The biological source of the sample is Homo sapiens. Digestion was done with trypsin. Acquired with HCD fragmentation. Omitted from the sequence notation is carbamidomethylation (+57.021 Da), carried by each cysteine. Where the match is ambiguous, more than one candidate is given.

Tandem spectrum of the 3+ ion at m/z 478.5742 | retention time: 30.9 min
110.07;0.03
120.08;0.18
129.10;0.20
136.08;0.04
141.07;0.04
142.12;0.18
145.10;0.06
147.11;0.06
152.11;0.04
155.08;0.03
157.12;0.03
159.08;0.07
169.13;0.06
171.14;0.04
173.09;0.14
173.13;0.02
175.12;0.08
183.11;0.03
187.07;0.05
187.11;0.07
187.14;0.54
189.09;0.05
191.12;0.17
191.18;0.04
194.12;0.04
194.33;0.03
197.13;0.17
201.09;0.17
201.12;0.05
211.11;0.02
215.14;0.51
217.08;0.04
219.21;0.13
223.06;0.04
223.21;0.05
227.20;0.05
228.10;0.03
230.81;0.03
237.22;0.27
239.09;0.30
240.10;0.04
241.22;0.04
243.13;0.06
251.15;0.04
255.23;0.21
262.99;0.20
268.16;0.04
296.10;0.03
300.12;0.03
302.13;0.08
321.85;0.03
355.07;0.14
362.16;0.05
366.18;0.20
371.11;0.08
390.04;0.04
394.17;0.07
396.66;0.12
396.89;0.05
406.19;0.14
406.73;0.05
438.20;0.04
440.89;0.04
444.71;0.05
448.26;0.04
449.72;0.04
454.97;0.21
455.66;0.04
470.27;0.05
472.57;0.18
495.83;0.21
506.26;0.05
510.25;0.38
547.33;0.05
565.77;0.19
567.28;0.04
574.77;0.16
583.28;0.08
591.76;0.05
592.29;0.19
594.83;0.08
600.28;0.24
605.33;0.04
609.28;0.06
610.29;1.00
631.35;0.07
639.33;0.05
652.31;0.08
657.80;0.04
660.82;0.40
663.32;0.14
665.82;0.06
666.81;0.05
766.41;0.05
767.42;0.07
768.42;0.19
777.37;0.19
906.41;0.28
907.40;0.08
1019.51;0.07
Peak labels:
* 610.29 = y10++
* 187.14 = a2
* 215.14 = b2
* 660.82 = y11++
* 510.25 = y8++
* 906.41 = y7
* 592.29 = y4
* 565.77 = y9-H2O++
* 777.37 = y6
* 472.57 = precursor-H2O+++
* 201.09 = AE internal
* 197.13 = b2-H2O
* 574.77 = y9++
* 173.09 = TA internal
* 663.32 = y5
* 652.31 = y11-NH3++
* 175.12 = y1
* 302.13 = TAE internal
* 1019.51 = y8
* 243.13 = EI internal
* 145.10 = TA-CO internal
* 639.33 = b6-H2O
* 444.71 = y7-H2O++
* 268.16 = b3-H2O
* 155.08 = TA-H2O internal
Candidate peptides:
  LTAEIENAKCQ[Deamidated]R 0.99
Mods: deamidation on Q11; Formula: C58H100N18O22S; Precursor error: +1.9 ppm; Cleavages seen: 9 of 11; Source protein: Keratin, type II cuticular Hb5 (KRT85, P78386); Species: Homo sapiens; Precursor neutral mass: 1432.701 Da; Residues whose order the peaks leave open: K9-Q11